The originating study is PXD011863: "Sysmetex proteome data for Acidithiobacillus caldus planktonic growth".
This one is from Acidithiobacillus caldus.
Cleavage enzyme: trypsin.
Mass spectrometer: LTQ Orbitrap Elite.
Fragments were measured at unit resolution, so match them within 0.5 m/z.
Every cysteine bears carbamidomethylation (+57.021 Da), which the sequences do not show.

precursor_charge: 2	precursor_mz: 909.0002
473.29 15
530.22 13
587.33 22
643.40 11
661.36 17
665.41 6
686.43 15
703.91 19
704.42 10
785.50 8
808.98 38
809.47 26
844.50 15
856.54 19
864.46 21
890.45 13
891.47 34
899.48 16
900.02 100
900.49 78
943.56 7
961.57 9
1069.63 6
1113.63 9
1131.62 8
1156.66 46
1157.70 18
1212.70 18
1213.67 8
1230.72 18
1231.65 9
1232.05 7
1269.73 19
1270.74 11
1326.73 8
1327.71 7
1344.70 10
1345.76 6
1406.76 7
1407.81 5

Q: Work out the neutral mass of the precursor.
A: In daltons, 1815.986, from (m/z − 1.00728) × 2.

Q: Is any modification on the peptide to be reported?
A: No modification to report.

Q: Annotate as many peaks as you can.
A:
y5: 473.29
y6: 587.33
y7: 686.43
y8: 785.50
y9: 856.54
y11: 1069.63
y12: 1156.66
y13: 1269.73
y14: 1406.76
y14^2: 703.91
y16^2: 808.98
b6: 661.36
b9: 961.57
b11: 1131.62
b12: 1230.72
b13: 1344.70
b5-H2O: 530.22
b6-H2O: 643.40
b9-H2O: 943.56
b11-H2O: 1113.63
b12-H2O: 1212.70
b13-H2O: 1326.73
b8-H2O or y17^2: 844.50
p-H2O^2: 900.02
y12 13C: 1157.70
b12 13C: 1231.65
y13 13C: 1270.74
b13 13C: 1345.76
y14 13C: 1407.81

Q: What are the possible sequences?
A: EAPIHISNVAVVNPATGK
Estimated probability: 0.99
Other contenders: -

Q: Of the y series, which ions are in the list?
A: y5, y6, y7, y8, y9, y11, y12, y13, y14 and y16.

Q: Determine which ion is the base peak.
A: m/z 900.02 is p-H2O^2: the whole peptide after loss of water.